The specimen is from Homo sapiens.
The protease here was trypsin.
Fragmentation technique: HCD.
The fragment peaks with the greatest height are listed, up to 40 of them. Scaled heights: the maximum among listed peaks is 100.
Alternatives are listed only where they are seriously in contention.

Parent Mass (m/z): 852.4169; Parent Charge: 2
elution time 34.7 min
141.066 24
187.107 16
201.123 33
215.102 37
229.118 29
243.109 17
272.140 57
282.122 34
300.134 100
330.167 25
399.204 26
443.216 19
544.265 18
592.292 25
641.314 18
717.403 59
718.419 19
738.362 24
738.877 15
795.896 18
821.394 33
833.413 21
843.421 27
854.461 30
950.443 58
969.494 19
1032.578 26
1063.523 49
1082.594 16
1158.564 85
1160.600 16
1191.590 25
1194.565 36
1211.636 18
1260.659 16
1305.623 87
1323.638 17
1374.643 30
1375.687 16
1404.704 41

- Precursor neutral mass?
  1702.819 Da [(m/z − 1.00728) × 2].

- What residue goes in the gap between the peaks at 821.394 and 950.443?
  Measured gap 129.049 versus residue mass 129.043: a match to glutamate (E).

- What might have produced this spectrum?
  [Acetyl]-AWVNQLETQTGEASK
Conf.: 0.99

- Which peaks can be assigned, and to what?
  {"y6": 592.292, "y8 +TQ": 821.394, "y9 +E": 950.443, "y10 +L": 1063.523, "y11 +Q": 1191.590, "y12 +N": 1305.623, "y13 +V": 1404.704, "y14^2+ +W": 795.896, "b2 +[Acetyl]-AW": 300.134, "b3 +V": 399.204, "b5 +NQ": 641.314, "b2-H2O": 282.122, "a2": 272.140, "precursor-H2O^2+": 843.421, "internal NQ": 243.109}

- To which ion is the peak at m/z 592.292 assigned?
  Peak m/z 592.292 -> y6: the last 6 residues (TGEASK), charge 1+.